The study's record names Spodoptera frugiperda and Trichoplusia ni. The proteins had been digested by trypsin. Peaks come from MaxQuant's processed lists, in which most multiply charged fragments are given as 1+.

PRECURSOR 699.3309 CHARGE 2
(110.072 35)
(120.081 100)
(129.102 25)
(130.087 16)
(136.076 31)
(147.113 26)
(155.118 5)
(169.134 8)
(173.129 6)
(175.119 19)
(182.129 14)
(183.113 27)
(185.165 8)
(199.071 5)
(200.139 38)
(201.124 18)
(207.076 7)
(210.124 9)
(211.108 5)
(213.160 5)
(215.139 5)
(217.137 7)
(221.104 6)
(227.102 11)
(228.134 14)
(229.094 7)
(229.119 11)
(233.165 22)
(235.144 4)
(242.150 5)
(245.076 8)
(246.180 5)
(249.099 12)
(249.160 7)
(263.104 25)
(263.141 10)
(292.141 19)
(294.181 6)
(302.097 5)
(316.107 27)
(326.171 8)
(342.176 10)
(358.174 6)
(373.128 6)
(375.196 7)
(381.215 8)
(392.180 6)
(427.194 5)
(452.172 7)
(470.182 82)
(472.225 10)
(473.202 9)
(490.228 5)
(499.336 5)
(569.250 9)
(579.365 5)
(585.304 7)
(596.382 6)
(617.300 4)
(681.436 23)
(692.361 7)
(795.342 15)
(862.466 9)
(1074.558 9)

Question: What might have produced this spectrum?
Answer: QVFDLPEVPGHC[Carbamidomethyl], probability 0.99

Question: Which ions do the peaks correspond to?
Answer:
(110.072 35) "H immonium"
(120.081 100) "F immonium"
(129.102 25) "?"
(130.087 16) "?"
(136.076 31) "?"
(147.113 26) "?"
(155.118 5) "?"
(169.134 8) "?"
(173.129 6) "?"
(175.119 19) "?"
(182.129 14) "?"
(183.113 27) "?"
(185.165 8) "?"
(199.071 5) "?"
(200.139 38) "a2"
(201.124 18) "internal DL-CO"
(207.076 7) "?"
(210.124 9) "b2-H2O"
(211.108 5) "b2-NH3"
(213.160 5) "?"
(215.139 5) "?"
(217.137 7) "?"
(221.104 6) "?"
(227.102 11) "internal PE"
(228.134 14) "b2"
(229.094 7) "?"
(229.119 11) "internal DL"
(233.165 22) "?"
(235.144 4) "?"
(242.150 5) "?"
(245.076 8) "?"
(246.180 5) "?"
(249.099 12) "?"
(249.160 7) "?"
(263.104 25) "internal FD"
(263.141 10) "?"
(292.141 19) "internal PGH"
(294.181 6) "?"
(302.097 5) "?"
(316.107 27) "y2"
(326.171 8) "internal DLP"
(342.176 10) "?"
(358.174 6) "b3-NH3"
(373.128 6) "y3"
(375.196 7) "?"
(381.215 8) "?"
(392.180 6) "?"
(427.194 5) "?"
(452.172 7) "y4-H2O"
(470.182 82) "y4"
(472.225 10) "?"
(473.202 9) "b4-NH3"
(490.228 5) "b4"
(499.336 5) "?"
(569.250 9) "y5"
(579.365 5) "?"
(585.304 7) "b5-H2O"
(596.382 6) "?"
(617.300 4) "internal PEVPGH"
(681.436 23) "?"
(692.361 7) "?"
(795.342 15) "y7"
(862.466 9) "?"
(1074.558 9) "?"